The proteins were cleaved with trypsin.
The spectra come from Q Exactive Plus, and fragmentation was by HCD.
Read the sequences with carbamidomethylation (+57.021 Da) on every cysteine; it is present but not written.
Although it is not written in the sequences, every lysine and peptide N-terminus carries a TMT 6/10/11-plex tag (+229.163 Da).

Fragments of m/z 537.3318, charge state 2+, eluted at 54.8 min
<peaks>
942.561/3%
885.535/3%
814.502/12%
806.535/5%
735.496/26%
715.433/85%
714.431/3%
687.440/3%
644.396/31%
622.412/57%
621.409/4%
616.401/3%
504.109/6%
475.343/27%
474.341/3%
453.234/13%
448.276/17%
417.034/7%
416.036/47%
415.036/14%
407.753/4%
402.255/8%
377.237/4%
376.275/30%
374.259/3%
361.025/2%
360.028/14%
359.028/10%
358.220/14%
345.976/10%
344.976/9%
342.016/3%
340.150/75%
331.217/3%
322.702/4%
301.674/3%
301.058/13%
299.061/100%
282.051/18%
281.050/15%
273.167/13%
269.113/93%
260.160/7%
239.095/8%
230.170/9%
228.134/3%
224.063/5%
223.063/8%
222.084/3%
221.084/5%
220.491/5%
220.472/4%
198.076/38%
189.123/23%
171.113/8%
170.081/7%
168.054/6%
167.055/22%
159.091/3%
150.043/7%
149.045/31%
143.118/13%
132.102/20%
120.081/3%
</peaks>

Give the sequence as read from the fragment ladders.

With m/z 537.3318 and charge 2+, the precursor has a neutral mass of 1072.649 Da.

y series, read from the C-terminus, beginning at water plus a proton (19.018):
y1 132.102: +113.084 = L/I
y2 189.123: +57.021 = G
y3 260.160: +71.037 = A
Last y ion to whole peptide (MH+): 813.50 = an unread stretch

b ions: N-terminus first, starting mass one proton (1.007):
b1 377.237: +376.230 = F with the terminal +229.16
b2 448.276: +71.039 = A
b4 644.396: +196.120 = a gap consistent with P + V
b5 715.433: +71.037 = A
b6 814.502: +99.069 = V
b7 885.535: +71.033 = A
b8 942.561: +57.026 = G
End of the b ladder to MH+ - H2O: 113.08 = L/I

Partial sequence: FA[196.120 Da]AVAGL. Mass does not tell L from I, so L stands for either.

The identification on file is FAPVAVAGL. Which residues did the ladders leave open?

- PV: calculated 196.121, observed 196.120
The peptide's calculated mass is 1072.648 Da.

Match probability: 0.99
Peak identities:
  715.433 b5
  644.396 b4
  189.123 y2
  132.102 y1
  448.276 b2
  814.502 b6
  230.170 whole tag
  171.113 y2-H2O
  260.160 y3
  377.237 b1
  687.440 a5
  616.401 a4
  942.561 b8
  885.535 b7
  120.081 Imm-F